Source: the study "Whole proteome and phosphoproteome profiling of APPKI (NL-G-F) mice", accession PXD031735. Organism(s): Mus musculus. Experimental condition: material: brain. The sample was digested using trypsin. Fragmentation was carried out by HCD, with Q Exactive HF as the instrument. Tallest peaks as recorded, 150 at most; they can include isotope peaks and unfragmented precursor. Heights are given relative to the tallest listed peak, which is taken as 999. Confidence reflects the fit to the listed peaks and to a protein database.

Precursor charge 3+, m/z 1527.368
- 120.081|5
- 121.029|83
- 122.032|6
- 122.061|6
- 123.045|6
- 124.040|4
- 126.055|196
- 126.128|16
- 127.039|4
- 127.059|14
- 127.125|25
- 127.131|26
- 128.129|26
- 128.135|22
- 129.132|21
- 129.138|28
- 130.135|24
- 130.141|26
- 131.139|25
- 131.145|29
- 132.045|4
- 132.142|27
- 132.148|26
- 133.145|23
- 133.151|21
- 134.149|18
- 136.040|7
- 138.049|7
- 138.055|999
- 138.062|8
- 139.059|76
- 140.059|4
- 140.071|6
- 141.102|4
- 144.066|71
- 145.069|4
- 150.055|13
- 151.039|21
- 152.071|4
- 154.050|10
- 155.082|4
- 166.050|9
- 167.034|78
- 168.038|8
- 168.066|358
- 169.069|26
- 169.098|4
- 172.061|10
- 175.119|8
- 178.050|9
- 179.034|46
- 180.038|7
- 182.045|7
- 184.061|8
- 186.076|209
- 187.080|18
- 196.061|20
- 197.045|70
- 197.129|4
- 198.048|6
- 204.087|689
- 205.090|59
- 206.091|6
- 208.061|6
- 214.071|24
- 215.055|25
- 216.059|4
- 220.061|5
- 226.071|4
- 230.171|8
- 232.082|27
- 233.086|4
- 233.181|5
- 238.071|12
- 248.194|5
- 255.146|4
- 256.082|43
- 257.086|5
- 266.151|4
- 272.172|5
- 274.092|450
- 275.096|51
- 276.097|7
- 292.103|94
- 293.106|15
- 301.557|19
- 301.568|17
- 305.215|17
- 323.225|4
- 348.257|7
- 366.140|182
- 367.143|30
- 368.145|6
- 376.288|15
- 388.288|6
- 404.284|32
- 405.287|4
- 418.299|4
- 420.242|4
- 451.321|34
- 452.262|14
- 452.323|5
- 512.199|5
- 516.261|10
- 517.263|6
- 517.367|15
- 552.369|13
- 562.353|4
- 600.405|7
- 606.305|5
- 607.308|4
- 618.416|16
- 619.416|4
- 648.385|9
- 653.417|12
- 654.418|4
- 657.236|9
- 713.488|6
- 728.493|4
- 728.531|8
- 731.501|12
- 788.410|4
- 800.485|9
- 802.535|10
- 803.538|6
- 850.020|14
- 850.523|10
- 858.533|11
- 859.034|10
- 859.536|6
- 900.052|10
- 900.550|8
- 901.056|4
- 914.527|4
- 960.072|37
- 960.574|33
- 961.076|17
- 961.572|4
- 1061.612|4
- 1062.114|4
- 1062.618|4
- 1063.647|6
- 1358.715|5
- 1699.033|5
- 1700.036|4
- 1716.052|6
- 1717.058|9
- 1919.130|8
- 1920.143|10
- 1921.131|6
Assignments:
| m/z | ion |
|---|---|
| 126.128 | tag reporter |
| 127.125 | tag reporter |
| 127.131 | tag reporter |
| 128.129 | tag reporter |
| 128.135 | tag reporter |
| 129.132 | tag reporter |
| 129.138 | tag reporter |
| 130.135 | tag reporter |
| 130.141 | tag reporter |
| 131.139 | tag reporter |
| 131.145 | tag reporter |
| 132.142 | tag reporter |
| 132.148 | tag reporter |
| 133.145 | tag reporter |
| 133.151 | tag reporter |
| 134.149 | tag reporter |
| 138.055 | ox HexNAc fragment |
| 139.059 | ox HexNAc fragment 13C |
| 144.066 | ox HexNAc fragment |
| 145.069 | ox HexNAc fragment 13C |
| 168.066 | ox HexNAc-2H2O |
| 169.069 | ox HexNAc-2H2O 13C |
| 186.076 | ox HexNAc-H2O |
| 187.080 | ox HexNAc-H2O 13C |
| 204.087 | ox HexNAc |
| 205.090 | ox HexNAc 13C |
| 206.091 | ox HexNAc 13C2 |
| 305.215 | intact tag |
| 366.140 | ox HexHexNAc |
| 367.143 | ox HexHexNAc 13C |
| 368.145 | ox HexHexNAc 13C2 |
| 376.288 | a1 |
| 404.284 | b1 |
| 405.287 | b1 13C |
| 451.321 | y1 |
| 452.323 | y1 13C |
| 517.367 | b2 |
| 552.369 | y2 |
| 618.416 | b3 |
| 619.416 | b3 13C |
| 653.417 | y3 |
| 654.418 | y3 13C |
| 731.501 | b4 |
| 802.535 | b5 |
| 803.538 | b5 13C |
| 858.533 | Y0 2+ |
| 859.034 | Y0 2+ 13C |
| 859.536 | Y0 2+ 13C2 |
| 960.072 | Y1 2+ |
| 960.574 | Y1 2+ 13C |
| 961.076 | Y1 2+ 13C2 |
| 961.572 | Y1 2+ 13C3 |
Matches:
- [TMTpro]-VLTLANFTTK[TMTpro] with an N-glycan of about 2864 Da, composition not settled (very likely)
Measured neutral mass: 4579.082 Da